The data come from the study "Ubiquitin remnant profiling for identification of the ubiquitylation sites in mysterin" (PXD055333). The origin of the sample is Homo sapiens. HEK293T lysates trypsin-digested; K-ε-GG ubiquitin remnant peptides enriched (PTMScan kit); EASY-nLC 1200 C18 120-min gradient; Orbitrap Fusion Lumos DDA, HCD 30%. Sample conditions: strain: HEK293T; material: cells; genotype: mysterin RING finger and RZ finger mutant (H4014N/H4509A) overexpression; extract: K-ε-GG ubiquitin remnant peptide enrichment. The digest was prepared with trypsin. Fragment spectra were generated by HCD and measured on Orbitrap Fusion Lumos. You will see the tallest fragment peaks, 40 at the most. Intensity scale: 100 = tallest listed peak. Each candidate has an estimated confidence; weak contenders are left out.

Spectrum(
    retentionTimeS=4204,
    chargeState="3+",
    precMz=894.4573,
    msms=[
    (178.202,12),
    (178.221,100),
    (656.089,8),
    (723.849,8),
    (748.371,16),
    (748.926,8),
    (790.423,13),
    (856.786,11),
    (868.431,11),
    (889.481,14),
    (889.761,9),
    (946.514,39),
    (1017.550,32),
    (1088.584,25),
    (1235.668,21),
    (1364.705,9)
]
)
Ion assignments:
- 790.423: y7
- 889.481: y8
- 946.514: y9
- 1017.550: y10
- 1088.584: y11
- 1235.668: y12
- 1364.705: y13
- 748.371: b7
- 723.849: b12^2+
- 868.431: b15^2+
Match: RTGASFQK[GG]AQQEFAAGVFSNPAVR
Est. probability: 0.90
Calculated mass: 2680.3470 Da | Cleavages seen: 8 of 23 | Protein match: Secretory carrier-associated membrane protein 3 (SCAMP3, O14828) | Measured neutral mass: 2680.350 Da | Residues whose order the peaks leave open: R1-Q7, K8-Q11, F18-R24